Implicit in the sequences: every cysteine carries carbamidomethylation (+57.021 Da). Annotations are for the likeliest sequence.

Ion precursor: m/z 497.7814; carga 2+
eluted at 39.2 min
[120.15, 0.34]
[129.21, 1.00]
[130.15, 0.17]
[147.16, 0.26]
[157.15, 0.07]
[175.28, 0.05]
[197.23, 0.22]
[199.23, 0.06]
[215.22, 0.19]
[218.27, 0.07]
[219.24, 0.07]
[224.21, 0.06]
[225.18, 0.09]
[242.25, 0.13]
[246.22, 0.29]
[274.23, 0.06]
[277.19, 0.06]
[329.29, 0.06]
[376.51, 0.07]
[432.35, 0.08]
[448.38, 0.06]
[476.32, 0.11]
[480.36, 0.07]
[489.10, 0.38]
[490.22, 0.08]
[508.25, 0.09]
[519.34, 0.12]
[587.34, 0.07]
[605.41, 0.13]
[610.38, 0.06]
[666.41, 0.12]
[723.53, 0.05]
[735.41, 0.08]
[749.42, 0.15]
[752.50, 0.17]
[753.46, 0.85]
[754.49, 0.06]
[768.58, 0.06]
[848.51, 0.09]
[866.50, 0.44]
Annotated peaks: y1-H2O 129.21; y7 753.46; y8 866.50; prec-H2O²⁺ 489.10; Imm-F 120.15; y2 246.22; y1 147.16; b7 749.42; b2 242.25; y5 519.34; y6 666.41; b4 476.32; b2-NH3 225.18; b8 848.51; y7-H2O 735.41; y4 432.35; b2-H2O 224.21; a4 448.38; y7 iso1 754.49; b3 329.29
Putative peptide: KLSFSGEVK
Probability: 99%
Mods: none
Molecular formula: C45H75N11O14
Calculated mass: 993.5495 Da
Mass error: -1.3 ppm
Share of listed intensity explained: 72%
Bonds covered: 7 of 8
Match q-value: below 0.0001
Order not fixed by the main ion series: G6-E7

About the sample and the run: Sample organism: Salmonella phage SPN3US. Sample conditions: material: cells; medium: M9CA medium with glucose. Cleaved with trypsin. Measured on Orbitrap Fusion Lumos. The fragment scans are low resolution (about ±0.5 m/z).